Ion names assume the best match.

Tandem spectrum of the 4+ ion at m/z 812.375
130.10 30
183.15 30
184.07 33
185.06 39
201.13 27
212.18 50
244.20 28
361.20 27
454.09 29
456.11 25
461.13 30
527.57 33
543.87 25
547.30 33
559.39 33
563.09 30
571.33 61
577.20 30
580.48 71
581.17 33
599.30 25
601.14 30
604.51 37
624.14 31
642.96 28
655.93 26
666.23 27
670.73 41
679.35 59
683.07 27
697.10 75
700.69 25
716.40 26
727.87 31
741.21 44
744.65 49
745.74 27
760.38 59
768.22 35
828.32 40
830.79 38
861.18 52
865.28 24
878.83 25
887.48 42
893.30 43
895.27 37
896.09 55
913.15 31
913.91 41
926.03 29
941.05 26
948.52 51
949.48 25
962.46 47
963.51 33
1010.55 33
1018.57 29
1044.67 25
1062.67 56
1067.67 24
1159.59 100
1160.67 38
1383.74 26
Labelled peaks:
mz,ion
361.20,y3 +VSR
559.39,y5 +VV
760.38,y7 +SN
948.52,y9 +ST
1062.67,y10 +N
1159.59,y11 +P
580.48,y11++
697.10,b6
893.30,b8 +PV
543.87,b15+++
1044.67,b19++
244.20,y2-H2O
830.79,b16-H3PO4++
895.27,b17-H3PO4++
949.48,y9 iso1
1160.67,y11 iso1
Candidate: EDAHEDPVS(+79.97)PKAGSEEEISPNSTSNVVVSR
Match confidence: possible, 50%
Lower-ranked matches: EDAHEDPVSPKAGS(+79.97)EEEISPNSTSNVVVSR (unlikely, 25%); EDAHEDPVSPKAGSEEEIS(+79.97)PNSTSNVVVSR (unlikely, 15%)
Positional isomers that this scan does not fully resolve.
Precursor neutral mass: 3245.471 Da

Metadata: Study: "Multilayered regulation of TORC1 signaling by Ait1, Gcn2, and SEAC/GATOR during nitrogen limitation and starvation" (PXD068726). Sample origin: Saccharomyces cerevisiae. The digestion used trypsin. Run on Orbitrap Fusion Lumos. The fragment scans are low resolution (about ±0.5 m/z).